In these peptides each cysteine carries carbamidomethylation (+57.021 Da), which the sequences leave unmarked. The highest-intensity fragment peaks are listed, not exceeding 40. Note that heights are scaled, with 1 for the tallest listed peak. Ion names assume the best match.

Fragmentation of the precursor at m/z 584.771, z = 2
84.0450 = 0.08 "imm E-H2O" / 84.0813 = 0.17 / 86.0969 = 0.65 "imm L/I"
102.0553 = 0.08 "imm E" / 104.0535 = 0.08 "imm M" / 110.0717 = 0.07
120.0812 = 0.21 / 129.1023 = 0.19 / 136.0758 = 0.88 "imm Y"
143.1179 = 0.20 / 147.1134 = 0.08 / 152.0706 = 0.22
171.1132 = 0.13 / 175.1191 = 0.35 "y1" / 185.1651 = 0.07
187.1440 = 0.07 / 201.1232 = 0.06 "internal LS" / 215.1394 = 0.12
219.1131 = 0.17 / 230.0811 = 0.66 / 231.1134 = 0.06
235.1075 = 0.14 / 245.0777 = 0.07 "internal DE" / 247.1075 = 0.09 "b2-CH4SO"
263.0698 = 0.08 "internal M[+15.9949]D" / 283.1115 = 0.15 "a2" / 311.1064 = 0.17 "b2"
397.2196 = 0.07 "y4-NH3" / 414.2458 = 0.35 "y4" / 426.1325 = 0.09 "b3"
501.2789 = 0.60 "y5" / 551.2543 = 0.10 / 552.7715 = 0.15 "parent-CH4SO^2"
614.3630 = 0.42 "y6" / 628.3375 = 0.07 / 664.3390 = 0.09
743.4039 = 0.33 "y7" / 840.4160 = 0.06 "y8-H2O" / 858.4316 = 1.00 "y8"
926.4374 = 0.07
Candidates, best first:
1. YM[+15.9949]DELSPAAR	firm
Formula: C49H77N13O18S | Monoisotopic mass: 1167.5230 Da | Matched intensity: 67% | Cleavages seen: 6 of 9 | Protein: Shikimate dehydrogenase (NADP(+)) (aroE, B0ME96) | Organism: Anaerostipes caccae | Observed mass: 1167.527 Da | Order not fixed by the main ion series: Y1-M2, P7-A9

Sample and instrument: The study covers Anaerostipes caccae and Pseudoramibacter alactolyticus. Experimental condition: material: cells; time: mid-exponential phase. Proteolytic enzyme: trypsin. Fragmentation by HCD; spectra measured on Q Exactive.